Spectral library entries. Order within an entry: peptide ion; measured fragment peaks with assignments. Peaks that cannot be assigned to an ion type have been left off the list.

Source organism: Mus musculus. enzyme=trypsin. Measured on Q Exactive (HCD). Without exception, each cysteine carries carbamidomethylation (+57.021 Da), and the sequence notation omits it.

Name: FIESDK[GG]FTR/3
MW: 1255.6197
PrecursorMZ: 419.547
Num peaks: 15
88.040 3 immonium D
102.055 8 immonium E
120.081 100 immonium F
175.119 16 y1
215.139 8 internal IE-CO
233.165 56 a2
243.134 5 internal IE
261.159 11 b2
276.167 21 y2
423.234 29 y3
489.734 5 y7-H2O 2+
665.370 5 y4
780.397 3 y5
867.429 10 y6
996.468 3 y7
Assignment confidence: 0.99

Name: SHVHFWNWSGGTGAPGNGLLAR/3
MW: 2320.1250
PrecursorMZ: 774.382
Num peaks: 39
175.119 7 y1
216.098 2 internal GGT
225.098 13 b2
269.125 2 internal PGN
301.128 3 internal WN
324.167 9 b3
326.146 4 internal PGNG
359.241 2 y3
390.723 4 y8-NH3 2+
399.235 32 y8 2+
454.713 6 b7 2+
461.225 8 b4
529.347 6 y5
547.748 4 b8 2+
580.298 4 a5
591.258 3 b9 2+
608.293 8 b5
643.390 6 y6
648.291 5 b11 2+
689.807 3 b12-H2O 2+
700.413 15 y7
718.320 6 b13-H2O 2+
718.820 9 b13-NH3 2+
727.327 6 b13 2+
780.438 5 y8-NH3
794.371 10 b6
797.463 100 y8
868.495 9 y9
908.415 16 b7
925.525 23 y10
1026.566 6 y11
1083.585 5 y12
1094.498 9 b8
1140.611 17 y13
1163.517 4 b9-H2O
1181.533 2 b9
1209.652 3 y14-H2O
1227.649 9 y14
1524.666 4 b14
Assignment confidence: 0.99

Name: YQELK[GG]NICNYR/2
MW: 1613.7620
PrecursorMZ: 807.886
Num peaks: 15
136.075 100 immonium Y
175.119 28 y1
275.103 24 b2-NH3
292.129 82 b2
421.171 47 b3
452.225 12 y3
597.805 9 y8 2+
612.259 58 y4
717.354 10 y10-H2O 2+
725.340 32 y5
839.384 82 y6
1081.527 48 y7
1194.606 36 y8
1323.652 46 y9
1324.656 46 y9 isotope
Assignment confidence: 0.99

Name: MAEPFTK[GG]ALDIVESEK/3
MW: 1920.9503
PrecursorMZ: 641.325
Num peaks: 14
147.112 17 y1
157.134 21 internal AL-CO
175.090 100 a2
185.129 21 internal AL
203.085 90 b2
332.130 22 b3
363.189 33 y3
492.228 19 y4
542.290 26 internal K[GG]ALD
591.297 58 y5
704.384 25 y6
795.919 66 y13 2+
819.409 64 y7
1003.531 35 y9
Assignment confidence: 0.99

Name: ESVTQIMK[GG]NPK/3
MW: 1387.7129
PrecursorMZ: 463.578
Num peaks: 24
101.071 25 immonium Q
102.055 20 a1
104.053 32 immonium M
129.102 41 y1-H2O
147.113 24 y1
189.087 12 a2
199.071 29 b2-H2O
226.155 16 y2-H2O
244.165 48 y2
298.139 16 b3-H2O
343.197 15 internal TQI
358.207 43 y3
366.196 20 y5 2+
399.185 35 b4-H2O
422.739 13 y6 2+
478.260 33 y7-NH3 2+
488.229 18 internal MK[GG]N
527.245 15 b5-H2O
537.292 27 y8 2+
600.346 63 y4
640.323 10 b6-H2O
731.386 100 y5
844.470 82 y6
972.528 13 y7
Assignment confidence: 0.99

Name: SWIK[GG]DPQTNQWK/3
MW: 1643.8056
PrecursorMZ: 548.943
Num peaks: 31
129.102 15 y1-H2O
130.086 6 y1-NH3
147.113 14 y1
159.091 18 immonium W
226.118 8 internal PQ
246.124 100 a2
256.108 4 b2-H2O
274.118 82 b2
333.191 13 y2
344.156 2 internal QTN
356.229 10 internal IK[GG]
358.172 23 internal K[GG]D
442.224 6 y7-H2O 2+
442.715 9 y7-NH3 2+
451.228 19 y7 2+
471.258 25 internal IK[GG]D
558.265 4 y4-NH3
569.265 4 internal PQTNQ
575.294 9 y4
629.336 5 b4
629.814 12 y9 2+
676.341 31 y5
677.836 3 y10-NH3 2+
686.354 12 y10 2+
744.361 5 b5
787.372 8 y6-NH3
804.397 6 y6
883.441 7 y7-H2O
884.430 8 y7-NH3
999.460 4 y8-NH3
1016.479 20 y8
Assignment confidence: 0.99